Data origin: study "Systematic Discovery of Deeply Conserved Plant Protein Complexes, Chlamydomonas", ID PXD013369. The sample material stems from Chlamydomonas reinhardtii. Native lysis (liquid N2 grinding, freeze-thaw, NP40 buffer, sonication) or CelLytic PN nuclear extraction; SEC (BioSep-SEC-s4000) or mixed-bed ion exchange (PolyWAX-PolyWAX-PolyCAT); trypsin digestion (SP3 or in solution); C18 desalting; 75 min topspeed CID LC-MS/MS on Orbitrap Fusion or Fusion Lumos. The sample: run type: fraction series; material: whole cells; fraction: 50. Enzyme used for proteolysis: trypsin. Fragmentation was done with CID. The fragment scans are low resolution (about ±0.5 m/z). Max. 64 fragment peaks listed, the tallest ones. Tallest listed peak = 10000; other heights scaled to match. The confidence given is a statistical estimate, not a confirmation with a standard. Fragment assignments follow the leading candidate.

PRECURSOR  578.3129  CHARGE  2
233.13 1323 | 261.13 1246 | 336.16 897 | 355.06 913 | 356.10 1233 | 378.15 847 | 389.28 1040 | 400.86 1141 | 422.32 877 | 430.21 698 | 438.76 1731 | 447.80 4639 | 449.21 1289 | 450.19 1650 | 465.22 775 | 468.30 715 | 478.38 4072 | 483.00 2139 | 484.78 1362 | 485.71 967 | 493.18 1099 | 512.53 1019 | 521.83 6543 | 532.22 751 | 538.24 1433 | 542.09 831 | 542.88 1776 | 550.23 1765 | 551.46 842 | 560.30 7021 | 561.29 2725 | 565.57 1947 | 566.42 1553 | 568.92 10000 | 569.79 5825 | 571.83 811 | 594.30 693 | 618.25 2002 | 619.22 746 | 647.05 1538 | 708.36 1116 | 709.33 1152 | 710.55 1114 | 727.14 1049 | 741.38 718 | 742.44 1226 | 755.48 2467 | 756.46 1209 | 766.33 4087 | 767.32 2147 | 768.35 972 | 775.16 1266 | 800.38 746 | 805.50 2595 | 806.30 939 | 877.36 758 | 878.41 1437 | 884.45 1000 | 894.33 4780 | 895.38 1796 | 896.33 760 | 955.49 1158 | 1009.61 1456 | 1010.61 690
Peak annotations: y6 at 618.25; y7 at 755.48; y7++ at 378.15; y8 at 884.45; y9 at 955.49; y9++ at 478.38; y10++ at 521.83; b5 at 538.24; b7 at 708.36; b9 at 878.41; b10 at 1009.61; y4-H2O at 430.21; precursor-H2O++ at 568.92; y6 isotope at 619.22; y7 isotope at 756.46; b10 isotope at 1010.61
Candidate peptides:
  ISAEHGIGLMK (prob. 0.99)
Formula: C50H86N14O15S | Calculated monoisotopic mass: 1154.6118 Da | Precursor mass error: -0.5 ppm | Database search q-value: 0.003 | Protein's organism: Chlamydomonas reinhardtii | Observed mass: 1154.611 Da | Peptide ends: one end was not made by the enzyme | Residues whose order the peaks leave open: G6-I7, G8-L9